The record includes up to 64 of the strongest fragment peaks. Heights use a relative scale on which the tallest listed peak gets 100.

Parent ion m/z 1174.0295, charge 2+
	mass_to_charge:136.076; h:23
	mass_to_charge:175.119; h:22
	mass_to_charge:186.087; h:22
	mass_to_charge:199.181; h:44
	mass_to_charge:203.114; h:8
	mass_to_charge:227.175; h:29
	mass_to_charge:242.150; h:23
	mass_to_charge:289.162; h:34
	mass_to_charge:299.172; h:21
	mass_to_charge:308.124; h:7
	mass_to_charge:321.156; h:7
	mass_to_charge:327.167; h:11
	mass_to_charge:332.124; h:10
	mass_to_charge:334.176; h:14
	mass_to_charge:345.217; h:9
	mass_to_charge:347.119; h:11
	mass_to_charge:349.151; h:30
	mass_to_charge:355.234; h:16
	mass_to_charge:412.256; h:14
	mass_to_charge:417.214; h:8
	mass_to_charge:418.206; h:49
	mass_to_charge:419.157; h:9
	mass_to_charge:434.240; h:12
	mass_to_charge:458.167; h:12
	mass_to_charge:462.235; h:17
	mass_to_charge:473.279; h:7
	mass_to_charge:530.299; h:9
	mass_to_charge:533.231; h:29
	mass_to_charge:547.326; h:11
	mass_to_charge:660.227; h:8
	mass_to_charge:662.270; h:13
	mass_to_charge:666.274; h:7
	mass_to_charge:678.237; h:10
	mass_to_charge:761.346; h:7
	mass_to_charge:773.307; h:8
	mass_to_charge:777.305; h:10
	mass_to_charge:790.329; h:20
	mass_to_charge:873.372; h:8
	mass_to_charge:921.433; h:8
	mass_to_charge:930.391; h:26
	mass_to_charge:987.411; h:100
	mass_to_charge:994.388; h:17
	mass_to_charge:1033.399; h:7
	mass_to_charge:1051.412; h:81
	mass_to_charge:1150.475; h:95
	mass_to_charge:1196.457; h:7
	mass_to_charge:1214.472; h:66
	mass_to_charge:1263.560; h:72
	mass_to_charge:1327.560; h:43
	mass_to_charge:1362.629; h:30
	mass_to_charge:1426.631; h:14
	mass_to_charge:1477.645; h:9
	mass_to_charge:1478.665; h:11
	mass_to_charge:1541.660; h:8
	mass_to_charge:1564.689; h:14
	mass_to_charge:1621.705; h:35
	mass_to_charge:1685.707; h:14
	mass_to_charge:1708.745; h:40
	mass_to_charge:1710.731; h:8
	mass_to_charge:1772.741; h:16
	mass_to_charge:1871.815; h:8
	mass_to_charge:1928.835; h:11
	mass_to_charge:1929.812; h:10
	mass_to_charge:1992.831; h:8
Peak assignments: y1 +R 175.119, y2 +N 289.162, y3 +E 418.206, y4 +D 533.231, y5 +E 662.270, y6 +Q 790.329, y8 +GM[+15.9949] 994.388, y9 +G 1051.412, y10 +Y 1214.472, y11 +L 1327.560, y12 +V 1426.631, y13 +D 1541.660, y15 +GS 1685.707, y16 +S 1772.741, y18 +GY 1992.831, b2 +IL 227.175, b3 +Q 355.234, b4 +G 412.256, b9 921.433, y6-NH3 773.307, y7-CH4SO 873.372, y8-CH4SO 930.391, y9-CH4SO 987.411, y9-H2O 1033.399, y10-CH4SO 1150.475, y10-H2O 1196.457, y11-CH4SO 1263.560, y12-CH4SO 1362.629, y14-CH4SO 1564.689, y15-CH4SO 1621.705, y16-CH4SO 1708.745, y17-CH4SO 1871.815, y18-CH4SO 1928.835, a2 199.181, int(QG) 186.087, int(LQ) 242.150, int(LQG) 299.172, int(GYS) 308.124, int(LYG) 334.176, int(SGSD) 347.119, int(QGY) 349.151, int(LQGY) 462.235, imm(Y) 136.076
Plausible peptides:
1. ILQGYSGSDVLYGGM[+15.9949]QEDENR, 0.99
PTMs: oxidation on M15 | Monoisotopic mass: 2346.0434 Da | Precursor mass error: +0.4 ppm | Matched intensity: 86% | Bonds covered: 17 of 20 | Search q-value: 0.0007 | Order not fixed by the main ion series: G7-S8, G14-M15

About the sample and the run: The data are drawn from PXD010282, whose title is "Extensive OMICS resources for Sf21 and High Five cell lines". Species listed for the study: Spodoptera frugiperda and Trichoplusia ni. Experimental condition: strain: Sf21; material: cells; extract: tryptic peptides, high pH reversed-phase prefractionated; method: MaxQuant Andromeda peak list, HCD FTMS. Proteolysis was carried out with trypsin. Where isotope peaks gave a fragment's charge, it was converted to its singly charged m/z.